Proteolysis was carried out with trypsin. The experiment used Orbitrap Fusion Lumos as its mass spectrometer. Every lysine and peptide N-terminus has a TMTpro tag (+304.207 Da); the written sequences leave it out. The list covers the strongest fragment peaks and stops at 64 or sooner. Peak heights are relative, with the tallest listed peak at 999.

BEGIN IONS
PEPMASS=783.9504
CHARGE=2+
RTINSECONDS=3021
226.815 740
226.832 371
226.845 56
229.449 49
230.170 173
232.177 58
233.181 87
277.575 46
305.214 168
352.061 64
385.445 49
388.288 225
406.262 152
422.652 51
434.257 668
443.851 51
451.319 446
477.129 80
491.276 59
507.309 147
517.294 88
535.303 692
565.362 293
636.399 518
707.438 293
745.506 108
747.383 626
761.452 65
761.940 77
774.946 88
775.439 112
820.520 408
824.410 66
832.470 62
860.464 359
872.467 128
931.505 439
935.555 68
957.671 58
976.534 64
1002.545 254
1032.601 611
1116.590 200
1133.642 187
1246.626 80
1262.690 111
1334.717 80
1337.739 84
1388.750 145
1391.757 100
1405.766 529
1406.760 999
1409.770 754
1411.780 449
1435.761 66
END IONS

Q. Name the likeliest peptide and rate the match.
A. ETPDLAANK
Confidence in the match: 99%

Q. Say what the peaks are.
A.
whole tag: 305.214
a1: 406.262
b1: 434.257
y1: 451.319
a2: 507.309
b2-H2O: 517.294
b2: 535.303
y2: 565.362
y3: 636.399
y4: 707.438
b4: 747.383
parent-H2O++: 774.946
parent-NH3++: 775.439
y5: 820.520
a5: 832.470
b5: 860.464
b6: 931.505
y6: 935.555
b7: 1002.545
y7: 1032.601
b8: 1116.590
y8: 1133.642

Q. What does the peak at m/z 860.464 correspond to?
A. What appears at m/z 860.464 is b5, namely the first 5 residues (ETPDL), charge 1+.

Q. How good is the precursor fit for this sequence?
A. The error is -3.0 ppm relative to the theoretical m/z of 783.9528.

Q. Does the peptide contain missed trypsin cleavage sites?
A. It has none.